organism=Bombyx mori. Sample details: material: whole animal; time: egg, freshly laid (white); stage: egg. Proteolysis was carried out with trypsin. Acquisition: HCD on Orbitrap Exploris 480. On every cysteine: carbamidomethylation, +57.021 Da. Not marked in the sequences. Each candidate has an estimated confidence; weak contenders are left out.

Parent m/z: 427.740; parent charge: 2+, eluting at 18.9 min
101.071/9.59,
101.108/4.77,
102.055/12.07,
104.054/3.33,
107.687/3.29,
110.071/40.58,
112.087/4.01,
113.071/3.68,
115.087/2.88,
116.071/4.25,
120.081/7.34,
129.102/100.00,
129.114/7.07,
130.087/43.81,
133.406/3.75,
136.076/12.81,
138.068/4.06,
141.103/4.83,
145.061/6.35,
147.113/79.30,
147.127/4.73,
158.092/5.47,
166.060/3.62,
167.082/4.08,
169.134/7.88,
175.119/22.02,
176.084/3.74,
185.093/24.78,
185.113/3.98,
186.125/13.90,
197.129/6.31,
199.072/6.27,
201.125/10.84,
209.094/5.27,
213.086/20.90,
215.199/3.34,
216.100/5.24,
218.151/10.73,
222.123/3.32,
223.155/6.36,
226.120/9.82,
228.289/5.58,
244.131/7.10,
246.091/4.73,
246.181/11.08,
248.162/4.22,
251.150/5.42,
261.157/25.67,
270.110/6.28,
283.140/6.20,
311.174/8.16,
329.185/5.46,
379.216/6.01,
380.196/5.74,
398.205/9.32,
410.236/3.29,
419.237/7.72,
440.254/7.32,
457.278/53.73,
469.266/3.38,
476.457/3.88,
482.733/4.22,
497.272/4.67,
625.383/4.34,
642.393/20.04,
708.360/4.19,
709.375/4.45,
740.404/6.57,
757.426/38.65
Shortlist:
1) PDGKPVNK 99%
Formula: C37H63N11O12
Calculated mass: 853.4658 Da
Share of listed intensity explained: 61%
Bonds covered: 6 of 7
Observed mass: 853.465 Da
Termini: one end was not made by the enzyme
Order not fixed by the main ion series: P5-V6
What each peak is: 129.102: y1-H2O; 147.113: y1; 457.278: y4; 130.087: y1-NH3; 757.426: y7; 261.157: y2; 185.093: a2; 213.086: b2; 642.393: y6; 186.125: int GK; 398.205: b4; 311.174: int PVN; 169.134: int PV-CO; 440.254: y4-NH3; 244.131: y2-NH3; 740.404: y7-NH3; 197.129: int PV; 270.110: b3; 379.216: y7^2+; 380.196: b4-H2O; 101.108: imm K; 708.360: b7